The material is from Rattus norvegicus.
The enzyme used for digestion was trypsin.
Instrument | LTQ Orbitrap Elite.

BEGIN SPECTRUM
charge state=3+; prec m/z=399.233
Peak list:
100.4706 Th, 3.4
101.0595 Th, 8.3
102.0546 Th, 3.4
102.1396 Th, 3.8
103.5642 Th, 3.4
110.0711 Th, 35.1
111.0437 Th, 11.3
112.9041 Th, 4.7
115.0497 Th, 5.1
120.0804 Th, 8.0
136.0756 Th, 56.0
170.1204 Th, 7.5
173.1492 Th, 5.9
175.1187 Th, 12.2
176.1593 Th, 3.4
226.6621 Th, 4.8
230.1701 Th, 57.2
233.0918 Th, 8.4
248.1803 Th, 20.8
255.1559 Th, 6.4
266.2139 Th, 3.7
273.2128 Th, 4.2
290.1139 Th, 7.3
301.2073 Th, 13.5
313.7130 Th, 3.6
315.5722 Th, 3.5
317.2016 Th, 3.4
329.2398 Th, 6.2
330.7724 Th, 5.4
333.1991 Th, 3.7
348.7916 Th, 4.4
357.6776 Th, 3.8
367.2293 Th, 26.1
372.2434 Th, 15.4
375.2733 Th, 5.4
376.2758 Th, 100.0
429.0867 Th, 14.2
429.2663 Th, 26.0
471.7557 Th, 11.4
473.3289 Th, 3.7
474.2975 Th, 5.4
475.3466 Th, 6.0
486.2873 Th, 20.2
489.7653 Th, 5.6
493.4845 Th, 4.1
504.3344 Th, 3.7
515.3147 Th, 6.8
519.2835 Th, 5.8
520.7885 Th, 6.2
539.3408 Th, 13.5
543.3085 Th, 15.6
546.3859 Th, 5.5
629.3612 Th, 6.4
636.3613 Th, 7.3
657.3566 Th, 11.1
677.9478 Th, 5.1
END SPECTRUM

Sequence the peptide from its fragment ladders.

In neutral form, the 3+ precursor at m/z 399.233 has a mass of 1194.677 Da.

b series read N-terminus first; origin at a proton (1.007):
b1 301.2073: +300.2000 = A with the terminal +229.16
b2 372.2434: +71.0361 = A
b3 429.2663: +57.0229 = G
b4 486.2873: +57.0210 = G
b5 543.3085: +57.0212 = G
b6 657.3566: +114.0481 = N
Spacing between the final b ion and MH+ minus water: 520.32 = a gap consistent with K(+229.16) + Y

Combined: [+229.1629]-AAGGGN{520.32}. These steps give only the mass of each gap.

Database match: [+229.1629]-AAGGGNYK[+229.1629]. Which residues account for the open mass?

520.32: YK[+229.1629], 520.321 by calculation
Peptide mass: 1194.676 Da (calculated).

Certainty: secure, 99%
Annotation: 115.0497 is internal GG, 136.0756 is Y immonium, 230.1701 is cleaved tag, 273.2128 is a1, 301.2073 is b1, 372.2434 is b2, 376.2758 is y1, 429.2663 is b3, 486.2873 is b4, 515.3147 is a5, 539.3408 is y2, 543.3085 is b5, 629.3612 is a6, 636.3613 is y3-NH3, 657.3566 is b6